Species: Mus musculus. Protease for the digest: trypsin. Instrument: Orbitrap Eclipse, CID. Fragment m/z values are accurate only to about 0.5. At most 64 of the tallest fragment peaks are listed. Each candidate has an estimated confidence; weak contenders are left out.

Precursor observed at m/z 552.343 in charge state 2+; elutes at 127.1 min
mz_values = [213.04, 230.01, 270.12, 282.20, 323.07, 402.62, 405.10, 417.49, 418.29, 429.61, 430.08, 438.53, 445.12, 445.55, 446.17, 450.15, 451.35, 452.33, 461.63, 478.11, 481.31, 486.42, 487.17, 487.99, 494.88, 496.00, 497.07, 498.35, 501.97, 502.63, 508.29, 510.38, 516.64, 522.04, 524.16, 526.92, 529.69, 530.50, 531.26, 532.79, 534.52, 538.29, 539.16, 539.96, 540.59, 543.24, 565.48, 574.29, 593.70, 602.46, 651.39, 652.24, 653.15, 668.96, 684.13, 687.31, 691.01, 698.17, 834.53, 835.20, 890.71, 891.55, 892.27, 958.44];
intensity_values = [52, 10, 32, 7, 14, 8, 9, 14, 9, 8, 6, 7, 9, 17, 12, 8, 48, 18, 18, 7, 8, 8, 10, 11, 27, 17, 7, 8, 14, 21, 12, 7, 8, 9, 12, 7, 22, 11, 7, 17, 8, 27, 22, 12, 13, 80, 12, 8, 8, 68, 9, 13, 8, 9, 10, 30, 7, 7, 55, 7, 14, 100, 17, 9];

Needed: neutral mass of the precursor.
1102.671 Da = 2 × (m/z − 1.00728).

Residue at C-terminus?
P, that is, proline.

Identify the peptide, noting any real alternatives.
[TMTpro]-GVLLFGPP
ID confidence: 95%

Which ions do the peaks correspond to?
213.04 y_2, 270.12 y_3, 574.29 b_3, 687.31 b_4, 834.53 b_5, 891.55 b_6, 543.24 parent-H2O++